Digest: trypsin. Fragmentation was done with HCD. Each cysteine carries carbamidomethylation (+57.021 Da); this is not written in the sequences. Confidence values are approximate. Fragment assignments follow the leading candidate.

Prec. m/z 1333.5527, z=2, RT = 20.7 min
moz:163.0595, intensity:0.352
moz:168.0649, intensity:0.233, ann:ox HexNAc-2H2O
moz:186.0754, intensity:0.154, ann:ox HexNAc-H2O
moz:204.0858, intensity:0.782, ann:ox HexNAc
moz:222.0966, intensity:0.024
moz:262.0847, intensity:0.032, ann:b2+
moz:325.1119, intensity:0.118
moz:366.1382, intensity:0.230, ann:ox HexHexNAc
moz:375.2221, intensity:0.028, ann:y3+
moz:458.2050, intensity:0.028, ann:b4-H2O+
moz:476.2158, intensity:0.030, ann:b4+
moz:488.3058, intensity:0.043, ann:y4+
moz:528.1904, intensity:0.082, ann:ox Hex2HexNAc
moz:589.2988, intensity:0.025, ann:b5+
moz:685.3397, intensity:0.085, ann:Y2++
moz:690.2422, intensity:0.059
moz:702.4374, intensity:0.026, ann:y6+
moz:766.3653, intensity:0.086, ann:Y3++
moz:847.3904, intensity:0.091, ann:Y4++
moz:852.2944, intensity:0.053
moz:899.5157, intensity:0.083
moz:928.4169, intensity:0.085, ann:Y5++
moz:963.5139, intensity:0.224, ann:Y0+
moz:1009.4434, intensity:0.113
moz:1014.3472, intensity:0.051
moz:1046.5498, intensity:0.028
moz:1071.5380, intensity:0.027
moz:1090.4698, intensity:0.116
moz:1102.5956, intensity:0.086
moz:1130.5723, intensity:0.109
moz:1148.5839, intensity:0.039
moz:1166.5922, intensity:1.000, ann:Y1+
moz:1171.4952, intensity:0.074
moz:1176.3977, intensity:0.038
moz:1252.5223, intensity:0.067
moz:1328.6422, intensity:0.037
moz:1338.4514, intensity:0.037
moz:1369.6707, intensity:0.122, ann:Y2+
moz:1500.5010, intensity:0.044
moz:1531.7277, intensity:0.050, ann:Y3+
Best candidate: N[Glycan:HexNAc2Hex8]M[Oxidation]TLLVEK, probability 0.90
Mods: an N-glycan of composition HexNAc2Hex8 on N1 and oxidation on M2
Chemical formula: C105H180N12O64S
Calculated monoisotopic mass: 2665.0920 Da
Precursor error: -0.4 ppm
Matched intensity: 69%
Bonds covered: 3 of 7
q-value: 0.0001
Precursor neutral mass: 2665.091 Da